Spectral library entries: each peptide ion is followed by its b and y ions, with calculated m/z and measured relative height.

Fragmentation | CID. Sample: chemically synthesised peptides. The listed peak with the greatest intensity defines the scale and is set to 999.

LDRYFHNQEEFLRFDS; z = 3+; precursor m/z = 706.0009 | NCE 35
(221.077,8) <y2>
(229.118,5) <b2>
(319.169,4) <y5 2+>
(348.179,5) <b5 2+>
(368.145,40) <y3>
(385.219,77) <b3>
(392.703,22) <y6 2+>
(416.709,300) <b6 2+>
(457.224,6) <y7 2+>
(473.730,999) <b7 2+>
(524.246,410) <y4>
(537.759,859) <b8 2+>
(548.283,69) <b4>
(602.281,862) <b9 2+>
(637.330,383) <y5>
(642.796,38) <y10 2+>
(666.802,629) <b10 2+>
(695.351,360) <b5>
(711.326,12) <y11 2+>
(740.336,345) <b11 2+>
(784.399,625) <y6>
(796.878,209) <b12 2+>
(832.410,831) <b6>
(866.392,177) <y13 2+>
(874.929,257) <b13 2+>
(913.441,757) <y7>
(944.442,39) <y14 2+>
(946.453,168) <b7>
(948.463,160) <b14 2+>
(1001.956,58) <y15 2+>
(1005.977,179) <b15 2+>
(1042.484,559) <y8>
(1074.512,25) <b8>
(1170.543,175) <y9>
(1203.554,12) <b9>
(1284.585,164) <y10>
(1332.597,4) <b10>
(1421.644,2) <y11>

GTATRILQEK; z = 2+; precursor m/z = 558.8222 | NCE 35
(159.076,5) <b2>
(230.114,9) <b3>
(244.135,6) <b5 2+>
(276.155,191) <y2>
(300.677,3) <b6 2+>
(331.161,16) <b4>
(357.219,11) <b7 2+>
(393.745,16) <y6 2+>
(404.214,152) <y3>
(421.248,27) <b8 2+>
(444.269,127) <y7 2+>
(479.788,301) <y8 2+>
(487.262,240) <b5>
(517.298,218) <y4>
(600.346,258) <b6>
(630.382,158) <y5>
(713.430,861) <b7>
(786.483,70) <y6>
(841.489,999) <b8>
(887.531,101) <y7>
(958.568,114) <y8>
(970.532,818) <b9>
(1059.616,1) <y9>

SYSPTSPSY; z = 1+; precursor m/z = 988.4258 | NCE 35
(338.135,6) <b3>
(366.166,162) <y3>
(435.187,55) <b4>
(453.198,96) <y4>
(536.235,20) <b5>
(554.246,8) <y5>
(623.267,382) <b6>
(651.298,999) <y6>
(720.320,99) <b7>
(738.330,599) <y7>
(807.352,96) <b8>
(901.394,5) <y8>

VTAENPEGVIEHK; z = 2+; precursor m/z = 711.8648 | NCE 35
(201.123,6) <b2>
(272.160,9) <b3>
(284.172,69) <y2>
(401.203,56) <b4>
(406.219,4) <y7 2+>
(413.214,70) <y3>
(454.745,34) <y8 2+>
(511.767,121) <y9 2+>
(515.246,142) <b5>
(526.298,232) <y4>
(576.288,71) <y10 2+>
(611.807,450) <y11 2+>
(612.299,450) <b6>
(625.367,45) <y5>
(638.812,15) <b12 2+>
(662.331,211) <y12 2+>
(682.388,168) <y6>
(741.341,36) <b7>
(798.363,24) <b8>
(811.431,41) <y7>
(897.431,98) <b9>
(908.484,999) <y8>
(1010.515,58) <b10>
(1022.527,413) <y9>
(1139.558,51) <b11>
(1151.569,78) <y10>
(1222.606,93) <y11>
(1276.617,51) <b12>
(1323.654,4) <y12>

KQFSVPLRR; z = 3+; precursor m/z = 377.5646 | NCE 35
(129.084,97) <b2 2+>
(175.119,25) <y1>
(202.618,1) <b3 2+>
(222.656,2) <y3 2+>
(246.134,1) <b4 2+>
(257.161,8) <b2>
(271.182,99) <y4 2+>
(331.220,5) <y2>
(344.195,2) <b6 2+>
(364.232,40) <y6 2+>
(404.229,2) <b3>
(437.767,391) <y7 2+>
(444.304,8) <y3>
(478.787,28) <b8 2+>
(491.261,8) <b4>
(501.796,999) <y8 2+>
(541.357,22) <y4>
(590.330,12) <b5>
(727.457,3) <y6>
(800.466,1) <b7>

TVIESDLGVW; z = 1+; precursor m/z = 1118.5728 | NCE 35
(474.271,5) <y4>
(530.282,3) <b5>
(589.298,9) <y5>
(645.309,49) <b6>
(676.330,15) <y6>
(758.393,87) <b7>
(805.373,8) <y7>
(815.415,229) <b8>
(914.483,999) <b9>
(918.457,30) <y8>

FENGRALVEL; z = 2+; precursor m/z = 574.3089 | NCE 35
(261.145,135) <y2>
(277.118,94) <b2>
(338.164,3) <b6 2+>
(360.213,86) <y3>
(379.232,8) <y7 2+>
(391.161,15) <b3>
(394.706,13) <b7 2+>
(436.253,16) <y8 2+>
(444.240,126) <b8 2+>
(448.183,7) <b4>
(473.297,21) <y4>
(508.762,999) <b9 2+>
(544.334,25) <y5>
(604.284,37) <b5>
(675.321,27) <b6>
(700.435,18) <y6>
(757.457,44) <y7>
(788.405,207) <b7>
(871.500,189) <y8>
(887.473,643) <b8>
(1000.542,15) <y9>
(1016.516,90) <b9>

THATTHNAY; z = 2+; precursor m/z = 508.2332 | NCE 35
(182.081,16) <y1>
(239.114,256) <b2>
(253.118,20) <y2>
(310.151,61) <b3>
(325.156,7) <b6 2+>
(367.161,38) <y3>
(382.178,323) <b7 2+>
(411.199,4) <b4>
(417.696,999) <b8 2+>
(457.709,47) <y8 2+>
(512.246,2) <b5>
(605.268,32) <y5>
(649.305,71) <b6>
(706.315,60) <y6>
(763.348,40) <b7>
(777.353,338) <y7>
(834.385,17) <b8>
(914.411,1) <y8>

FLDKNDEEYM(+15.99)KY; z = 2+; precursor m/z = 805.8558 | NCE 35
(261.160,111) <b2>
(310.176,383) <y2>
(367.179,17) <b6 2+>
(376.187,232) <b3>
(431.701,6) <b7 2+>
(457.212,241) <y3>
(496.222,38) <b8 2+>
(497.197,5) <y7 2+>
(504.282,149) <b4>
(577.754,63) <b9 2+>
(618.266,802) <y9 2+>
(618.325,802) <b5>
(620.275,572) <y4>
(651.271,143) <b10 2+>
(675.780,902) <y10 2+>
(715.319,560) <b11 2+>
(732.322,249) <y11 2+>
(733.352,908) <b6>
(749.317,384) <y5>
(862.394,526) <b7>
(878.360,586) <y6>
(991.437,755) <b8>
(993.387,333) <y7>
(1107.430,769) <y8>
(1154.500,673) <b9>
(1235.525,174) <y9>
(1301.535,999) <b10>
(1350.552,288) <y10>
(1429.630,35) <b11>
(1463.636,2) <y11>

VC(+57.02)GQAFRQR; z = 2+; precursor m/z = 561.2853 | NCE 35
(175.119,136) <y1>
(260.106,178) <b2>
(303.178,165) <y2>
(317.128,65) <b3>
(339.196,25) <y5 2+>
(403.225,49) <y6 2+>
(410.200,36) <b7 2+>
(431.736,344) <y7 2+>
(445.186,85) <b4>
(459.279,74) <y3>
(474.229,84) <b8 2+>
(511.751,450) <y8 2+>
(516.224,999) <b5>
(606.347,82) <y4>
(663.292,34) <b6>
(677.384,90) <y5>
(805.443,23) <y6>
(819.393,162) <b7>
(862.464,116) <y7>
(947.452,243) <b8>
(1022.495,10) <y8>

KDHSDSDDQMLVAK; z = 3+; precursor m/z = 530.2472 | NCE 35
(159.113,7) <y3 2+>
(218.150,306) <y2>
(234.614,6) <b4 2+>
(244.129,76) <b2>
(281.175,27) <y5 2+>
(292.127,209) <b5 2+>
(317.218,366) <y3>
(335.643,77) <b6 2+>
(345.204,87) <y6 2+>
(381.188,127) <b3>
(393.157,572) <b7 2+>
(402.718,103) <y7 2+>
(430.302,697) <y4>
(450.670,811) <b8 2+>
(460.231,50) <y8 2+>
(468.220,70) <b4>
(503.747,154) <y9 2+>
(514.699,794) <b9 2+>
(561.261,999) <y10 2+>
(561.343,999) <y5>
(580.220,500) <b10 2+>
(583.247,143) <b5>
(604.777,40) <y11 2+>
(636.762,603) <b11 2+>
(670.279,100) <b6>
(673.306,251) <y12 2+>
(686.296,636) <b12 2+>
(689.401,562) <y6>
(721.814,425) <b13 2+>
(730.820,126) <y13 2+>
(785.306,163) <b7>
(804.428,422) <y7>
(900.333,134) <b8>
(919.455,125) <y8>
(1006.487,141) <y9>
(1028.392,63) <b9>
(1121.514,13) <y10>
(1159.432,14) <b10>
(1208.546,6) <y11>
(1272.516,6) <b11>

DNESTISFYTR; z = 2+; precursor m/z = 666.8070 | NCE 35
(230.077,66) <b2>
(276.167,82) <y2>
(337.169,3) <y5 2+>
(359.120,138) <b3>
(439.230,265) <y3>
(444.235,6) <y7 2+>
(446.152,76) <b4>
(487.751,8) <y8 2+>
(547.199,182) <b5>
(552.272,138) <y9 2+>
(586.298,275) <y4>
(609.293,42) <y10 2+>
(660.284,25) <b6>
(673.330,999) <y5>
(747.316,88) <b7>
(786.414,927) <y6>
(887.462,308) <y7>
(894.384,47) <b8>
(974.494,345) <y8>
(1057.447,55) <b9>
(1103.537,124) <y9>
(1158.495,34) <b10>